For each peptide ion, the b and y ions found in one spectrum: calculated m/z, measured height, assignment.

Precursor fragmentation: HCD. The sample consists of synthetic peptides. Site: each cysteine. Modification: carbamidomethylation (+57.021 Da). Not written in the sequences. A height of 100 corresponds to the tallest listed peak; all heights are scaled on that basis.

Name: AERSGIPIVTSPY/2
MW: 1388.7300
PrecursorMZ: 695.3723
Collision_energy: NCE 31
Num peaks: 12
182.0812 2 y1
279.1339 100 y2
356.1928 11 b7++
366.1660 11 y3
412.7349 4 b8++
462.2691 4 b9++
512.7929 2 b10++
614.3256 12 b6
824.4625 10 b8
923.5309 8 b9
1024.5786 4 b10
1111.6106 19 b11

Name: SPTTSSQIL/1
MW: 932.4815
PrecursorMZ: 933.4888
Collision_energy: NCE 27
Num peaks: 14
132.1019 3 y1
185.0921 8 b2
245.1860 3 y2
286.1397 9 b3
373.2445 5 y3
387.1874 31 b4
460.2766 3 y4
474.2195 30 b5
547.3086 3 y5
561.2515 16 b6
648.3563 7 y6
689.3101 100 b7
802.3941 99 b8
846.4567 5 y8

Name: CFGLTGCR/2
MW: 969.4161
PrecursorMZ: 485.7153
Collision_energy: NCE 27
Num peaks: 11
175.1190 2 y1
308.1064 15 b2
335.1496 1 y2
365.1278 24 b3
392.1711 14 y3
405.7000 2 y7++
478.2119 2 b4
493.2188 40 y4
606.3028 11 y5
663.3243 100 y6
810.3927 12 y7

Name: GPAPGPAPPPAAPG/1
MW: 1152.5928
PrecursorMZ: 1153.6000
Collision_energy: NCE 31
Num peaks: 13
323.1714 13 b4
380.1928 3 b5
412.2191 3 y5
477.2456 3 b6
509.2718 21 y6
548.2827 11 b7
606.3246 100 y7
645.3355 9 b8
742.3882 5 b9
910.4781 7 b11
928.4887 21 y11
981.5153 17 b12
999.5258 3 y12

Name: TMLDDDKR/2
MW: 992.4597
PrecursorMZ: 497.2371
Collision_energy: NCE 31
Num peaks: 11
175.1190 12 y1
233.0954 33 b2
303.2139 47 y2
324.6510 3 y5++
381.1931 19 y6++
418.2408 6 y3
446.7133 13 y7++
533.2678 16 y4
648.2947 47 y5
761.3788 100 y6
892.4193 6 y7